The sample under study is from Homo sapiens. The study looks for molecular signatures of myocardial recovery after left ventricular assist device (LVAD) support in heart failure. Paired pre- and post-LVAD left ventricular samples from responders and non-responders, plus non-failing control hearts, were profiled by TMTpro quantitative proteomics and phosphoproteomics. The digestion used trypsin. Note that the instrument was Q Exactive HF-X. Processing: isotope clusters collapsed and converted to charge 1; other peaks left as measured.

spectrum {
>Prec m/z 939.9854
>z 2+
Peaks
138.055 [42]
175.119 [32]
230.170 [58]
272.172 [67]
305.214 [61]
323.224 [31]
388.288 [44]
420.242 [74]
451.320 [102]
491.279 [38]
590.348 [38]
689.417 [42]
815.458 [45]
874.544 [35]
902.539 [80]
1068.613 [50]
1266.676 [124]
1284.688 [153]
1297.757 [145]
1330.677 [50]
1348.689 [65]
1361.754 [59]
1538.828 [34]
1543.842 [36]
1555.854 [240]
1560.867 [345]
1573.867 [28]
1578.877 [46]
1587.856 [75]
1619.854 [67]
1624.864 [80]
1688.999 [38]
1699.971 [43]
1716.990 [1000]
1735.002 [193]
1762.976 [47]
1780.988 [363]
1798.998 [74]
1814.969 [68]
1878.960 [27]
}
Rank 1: [TMTpro]-DAVVGRPS[Phospho]M[Oxidation]DK[TMTpro], probability 90%
Chemical formula: C64[13C]14H134N17[15N]4O27PS | Calculated mass: 1877.9567 Da | Precursor mass error: -0.3 ppm | Share of listed intensity explained: 15% | Protein match: Atlastin-3 (ATL3, Q6DD88) | Residues the ladder does not order: G5-R6, P7-D10
Marked peaks: 305.214 is intact tag, 420.242 is b1, 451.320 is y1, 491.279 is b2, 590.348 is b3, 689.417 is b4, 874.544 is a6, 902.539 is b6, 1068.613 is b8-H3PO4, 1330.677 is b10-H3PO4, 1361.754 is y10-H3PO4, 1878.960 is parent